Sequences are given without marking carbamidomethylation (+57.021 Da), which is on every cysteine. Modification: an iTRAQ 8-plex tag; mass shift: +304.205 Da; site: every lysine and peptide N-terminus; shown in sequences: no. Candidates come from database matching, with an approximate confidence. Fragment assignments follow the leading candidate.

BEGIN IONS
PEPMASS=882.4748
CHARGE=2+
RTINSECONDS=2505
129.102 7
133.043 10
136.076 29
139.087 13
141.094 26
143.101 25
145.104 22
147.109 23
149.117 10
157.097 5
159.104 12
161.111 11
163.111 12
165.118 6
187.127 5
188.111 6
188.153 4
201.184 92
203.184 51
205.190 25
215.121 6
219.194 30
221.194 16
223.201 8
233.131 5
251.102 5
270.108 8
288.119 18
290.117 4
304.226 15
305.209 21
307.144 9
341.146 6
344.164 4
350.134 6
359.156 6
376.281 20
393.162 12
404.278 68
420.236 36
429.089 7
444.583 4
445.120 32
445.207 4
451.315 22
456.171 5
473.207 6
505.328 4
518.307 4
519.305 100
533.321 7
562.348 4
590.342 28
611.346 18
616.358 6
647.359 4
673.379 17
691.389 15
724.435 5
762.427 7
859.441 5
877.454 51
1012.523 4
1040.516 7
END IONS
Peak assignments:
| m/z | ion |
|---|---|
| 451.315 | y1 |
| 611.346 | y2 |
| 724.435 | y3 |
| 404.278 | b1 |
| 519.305 | b2 |
| 590.342 | b3 |
| 691.389 | b4 |
| 762.427 | b5 |
| 877.454 | b6 |
| 1040.516 | b7 |
| 673.379 | b4-H2O |
| 859.441 | b6-H2O |
| 376.281 | a1 |
| 562.348 | a3 |
| 1012.523 | a7 |
| 270.108 | internal DAT-H2O |
| 288.119 | internal DAT |
| 350.134 | internal ADY |
| 359.156 | internal DATA |
| 133.043 | C(cam) immonium |
| 136.076 | Y immonium |
| 305.209 | intact tag |
Top candidate: VDATADYICK 0.99
Mods: only the fixed ones | Elemental formula: C63[13C]14H126N18[15N]2O24S | Error: -2.0 ppm | Explained intensity: 44% | Bond coverage: 9 of 9 | Observed mass: 1762.935 Da | Residues whose order the peaks leave open: none

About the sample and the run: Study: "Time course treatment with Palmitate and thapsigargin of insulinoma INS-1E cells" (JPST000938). Origin (species): Rattus rattus. Recorded for this sample: material: INS-1E insulinoma cells; strain: INS-1E. Proteolysis was carried out with trypsin. The mass spectrometer used was LTQ Orbitrap Velos, with HCD as the fragmentation method.